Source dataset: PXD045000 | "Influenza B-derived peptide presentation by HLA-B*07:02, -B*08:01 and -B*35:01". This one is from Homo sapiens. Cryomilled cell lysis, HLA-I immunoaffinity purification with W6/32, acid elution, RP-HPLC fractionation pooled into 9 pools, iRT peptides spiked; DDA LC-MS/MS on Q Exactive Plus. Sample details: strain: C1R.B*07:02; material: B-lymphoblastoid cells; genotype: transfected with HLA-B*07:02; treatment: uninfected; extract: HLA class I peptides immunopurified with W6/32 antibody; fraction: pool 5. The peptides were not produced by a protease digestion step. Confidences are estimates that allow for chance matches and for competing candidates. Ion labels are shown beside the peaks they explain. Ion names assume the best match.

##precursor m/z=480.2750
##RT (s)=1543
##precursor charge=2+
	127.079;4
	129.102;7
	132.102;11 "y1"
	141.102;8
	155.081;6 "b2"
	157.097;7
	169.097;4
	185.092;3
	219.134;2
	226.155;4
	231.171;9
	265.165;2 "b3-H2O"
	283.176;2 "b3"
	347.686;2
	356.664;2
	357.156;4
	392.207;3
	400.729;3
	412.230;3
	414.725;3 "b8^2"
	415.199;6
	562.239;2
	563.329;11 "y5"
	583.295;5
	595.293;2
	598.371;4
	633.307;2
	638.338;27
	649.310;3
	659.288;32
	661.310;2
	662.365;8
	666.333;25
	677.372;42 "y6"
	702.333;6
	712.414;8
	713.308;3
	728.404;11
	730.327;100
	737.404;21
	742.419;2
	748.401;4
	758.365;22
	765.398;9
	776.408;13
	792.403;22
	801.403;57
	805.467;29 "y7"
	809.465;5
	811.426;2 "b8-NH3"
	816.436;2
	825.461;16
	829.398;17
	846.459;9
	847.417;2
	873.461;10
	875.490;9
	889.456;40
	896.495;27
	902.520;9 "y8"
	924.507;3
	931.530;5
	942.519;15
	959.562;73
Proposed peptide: GPKNGRFAL, probability 0.90
Mods: none | Theoretical neutral mass: 958.5348 Da | Explained intensity: 14% | Bond coverage: 5 of 8 | Source protein: Pogo transposable element with KRAB domain (POGK, Q9P215) | Protein's organism: Homo sapiens | Stretches of unproven order: G5-A8
Likely also present: APSRNGM(+15.99)VL (2+), giving b2 169.097, y2 231.171, b4 412.230, b6 583.295, b7 730.327, y7 792.403, b8 829.398, y8 889.456